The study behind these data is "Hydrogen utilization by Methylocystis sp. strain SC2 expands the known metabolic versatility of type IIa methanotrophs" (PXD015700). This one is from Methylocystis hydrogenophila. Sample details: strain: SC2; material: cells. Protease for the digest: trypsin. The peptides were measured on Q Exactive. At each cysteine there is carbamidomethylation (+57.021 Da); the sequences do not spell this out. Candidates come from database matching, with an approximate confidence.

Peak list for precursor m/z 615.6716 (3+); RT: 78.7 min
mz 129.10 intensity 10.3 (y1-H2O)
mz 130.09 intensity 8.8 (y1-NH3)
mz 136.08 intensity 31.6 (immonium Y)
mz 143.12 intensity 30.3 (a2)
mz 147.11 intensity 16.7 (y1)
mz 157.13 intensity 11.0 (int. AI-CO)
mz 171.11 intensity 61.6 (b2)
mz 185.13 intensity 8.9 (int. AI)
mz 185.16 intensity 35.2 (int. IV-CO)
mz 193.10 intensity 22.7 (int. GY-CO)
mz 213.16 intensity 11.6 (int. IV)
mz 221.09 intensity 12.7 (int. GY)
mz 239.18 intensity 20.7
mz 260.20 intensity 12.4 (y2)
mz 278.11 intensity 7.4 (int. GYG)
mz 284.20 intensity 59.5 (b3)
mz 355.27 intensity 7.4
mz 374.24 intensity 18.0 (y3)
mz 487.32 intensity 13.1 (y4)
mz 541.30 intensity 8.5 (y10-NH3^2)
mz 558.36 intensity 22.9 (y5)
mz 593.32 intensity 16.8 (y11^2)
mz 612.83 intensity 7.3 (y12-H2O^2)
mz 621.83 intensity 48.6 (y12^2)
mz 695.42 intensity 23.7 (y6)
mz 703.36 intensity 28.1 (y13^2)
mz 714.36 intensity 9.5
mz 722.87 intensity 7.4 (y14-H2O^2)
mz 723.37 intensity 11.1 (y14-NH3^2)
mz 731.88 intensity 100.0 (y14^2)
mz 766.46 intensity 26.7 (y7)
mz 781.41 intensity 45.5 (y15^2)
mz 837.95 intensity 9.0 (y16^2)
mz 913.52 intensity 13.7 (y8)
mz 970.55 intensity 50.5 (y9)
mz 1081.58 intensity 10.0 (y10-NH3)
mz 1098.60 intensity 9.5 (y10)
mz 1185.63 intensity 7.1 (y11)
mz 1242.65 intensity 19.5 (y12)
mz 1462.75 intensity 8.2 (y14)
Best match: VAIVGYGSQGFAHALNLK
Match confidence: 0.99
Molecular formula: C85H133N23O23 | Monoisotopic mass: 1843.9945 Da | Share of listed intensity explained: 96% | Source protein: Ketol-acid reductoisomerase (NADP(+)) (ilvC, A0A3G8MA55) | Residues: 19-36 | Precursor neutral mass: 1843.993 Da | Order not shown by the fragments: V1-A2